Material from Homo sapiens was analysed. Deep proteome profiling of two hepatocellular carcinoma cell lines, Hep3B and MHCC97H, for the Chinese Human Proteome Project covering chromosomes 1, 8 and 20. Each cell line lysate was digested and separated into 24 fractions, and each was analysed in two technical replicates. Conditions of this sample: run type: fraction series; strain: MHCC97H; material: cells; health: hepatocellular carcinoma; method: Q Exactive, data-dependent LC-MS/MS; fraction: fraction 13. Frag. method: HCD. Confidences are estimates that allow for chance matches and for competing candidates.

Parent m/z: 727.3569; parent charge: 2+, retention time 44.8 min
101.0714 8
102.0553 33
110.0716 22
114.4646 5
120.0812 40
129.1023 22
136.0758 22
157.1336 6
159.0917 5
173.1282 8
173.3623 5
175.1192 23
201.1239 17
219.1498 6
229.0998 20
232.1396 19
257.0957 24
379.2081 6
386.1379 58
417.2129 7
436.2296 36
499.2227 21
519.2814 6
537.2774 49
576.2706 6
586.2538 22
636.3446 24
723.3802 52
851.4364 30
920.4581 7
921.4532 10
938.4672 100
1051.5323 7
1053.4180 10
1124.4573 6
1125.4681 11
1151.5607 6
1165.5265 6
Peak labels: 101.0714 -> immonium Q; 102.0553 -> immonium E; 120.0812 -> immonium F; 173.1282 -> int. IS-CO; 175.1192 -> y_1; 201.1239 -> int. IS; 232.1396 -> y_2; 379.2081 -> y_3; 417.2129 -> y_8-H2O^2; 436.2296 -> y_4; 537.2774 -> y_5; 636.3446 -> y_6; 723.3802 -> y_7; 851.4364 -> y_8; 920.4581 -> y_9-H2O; 938.4672 -> y_9
Ranking:
#1 C(cam)LEISQSVTGFGR (0.99)
Mods: carbamidomethylation on C1
Formula: C61H100N18O21S
Calculated mass: 1452.7031 Da
Mass error: -2.7 ppm